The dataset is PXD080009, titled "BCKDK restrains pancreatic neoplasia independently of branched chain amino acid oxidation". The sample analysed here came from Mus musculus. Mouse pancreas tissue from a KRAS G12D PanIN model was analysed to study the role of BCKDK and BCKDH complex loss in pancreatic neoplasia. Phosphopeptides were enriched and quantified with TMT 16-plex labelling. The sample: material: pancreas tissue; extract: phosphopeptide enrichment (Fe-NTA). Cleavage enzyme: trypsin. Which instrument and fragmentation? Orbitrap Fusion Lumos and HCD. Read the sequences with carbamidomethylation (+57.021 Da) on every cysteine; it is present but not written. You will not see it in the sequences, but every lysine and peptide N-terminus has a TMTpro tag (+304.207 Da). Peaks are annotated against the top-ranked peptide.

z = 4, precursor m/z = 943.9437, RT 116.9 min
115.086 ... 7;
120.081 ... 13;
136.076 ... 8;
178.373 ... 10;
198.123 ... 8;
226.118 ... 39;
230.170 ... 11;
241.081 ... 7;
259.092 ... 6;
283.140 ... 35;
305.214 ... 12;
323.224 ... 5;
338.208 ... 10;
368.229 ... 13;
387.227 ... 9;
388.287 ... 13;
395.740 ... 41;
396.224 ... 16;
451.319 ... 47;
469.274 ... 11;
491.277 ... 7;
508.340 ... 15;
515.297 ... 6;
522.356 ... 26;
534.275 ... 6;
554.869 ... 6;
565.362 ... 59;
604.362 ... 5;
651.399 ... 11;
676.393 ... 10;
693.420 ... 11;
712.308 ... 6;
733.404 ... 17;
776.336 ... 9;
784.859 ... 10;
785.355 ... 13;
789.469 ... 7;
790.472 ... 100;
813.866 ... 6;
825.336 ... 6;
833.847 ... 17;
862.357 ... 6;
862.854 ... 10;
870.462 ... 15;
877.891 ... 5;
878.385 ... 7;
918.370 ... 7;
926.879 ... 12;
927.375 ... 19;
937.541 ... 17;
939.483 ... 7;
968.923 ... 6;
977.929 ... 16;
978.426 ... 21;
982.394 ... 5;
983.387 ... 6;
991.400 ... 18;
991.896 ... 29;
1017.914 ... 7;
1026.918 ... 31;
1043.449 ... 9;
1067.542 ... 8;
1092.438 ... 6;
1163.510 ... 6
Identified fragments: 120.081 (immonium F), 198.123 (int(PQ-CO)), 226.118 (int(PQ)), 241.081 (int(EE-H2O)), 259.092 (int(EE)), 283.140 (int(PQG)), 305.214 (cleaved tag), 387.227 (y5-NH3(2+)), 395.740 (y5(2+)), 396.224 (int(PQGL)), 451.319 (y1), 469.274 (y6(2+)), 491.277 (b2), 508.340 (y2), 534.275 (b7-H3PO4(2+)), 565.362 (y3), 604.362 (b3), 676.393 (y4-NH3), 693.420 (y4), 733.404 (b4), 776.336 (b10(2+)), 784.859 (b11-H3PO4(2+)), 785.355 (b11-H3PO4(2+) M+1), 790.472 (y5), 825.336 (b11-NH3(2+)), 833.847 (b11(2+)), 862.357 (b12(2+)), 862.854 (b12(2+) M+1), 870.462 (b5), 877.891 (b13-H3PO4(2+)), 918.370 (b13-NH3(2+)), 926.879 (b13(2+)), 927.375 (b13(2+) M+1), 937.541 (y6), 939.483 (b6-H3PO4), 977.929 (b15-H3PO4(2+)), 978.426 (b15-H3PO4(2+) M+1), 982.394 (b14-H2O(2+)), 991.400 (b14(2+)), 991.896 (b14(2+) M+1), 1017.914 (b15-H2O(2+)), 1026.918 (b15(2+)), 1043.449 (b16-H3PO4(2+)), 1067.542 (b7-H3PO4), 1092.438 (b16(2+))
Call: GELEHS[Phospho]QQEEDGEEAMVGTPQGLFPQGGK
ID confidence: high
Next best: none
Elemental formula: C145[13C]14H249N38[15N]4O59PS; Calculated mass: 3771.7584 Da; Mass error: -3.4 ppm; Explained intensity: 82%; Bonds covered: 17 of 28; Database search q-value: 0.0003; Protein match: Chromogranin-A (Chga, P26339); Protein positions: 303-331; Protein's organism: Mus musculus; Measured neutral mass: 3771.746 Da; Order not shown by the fragments: G1-E2, S6-E10, V17-L23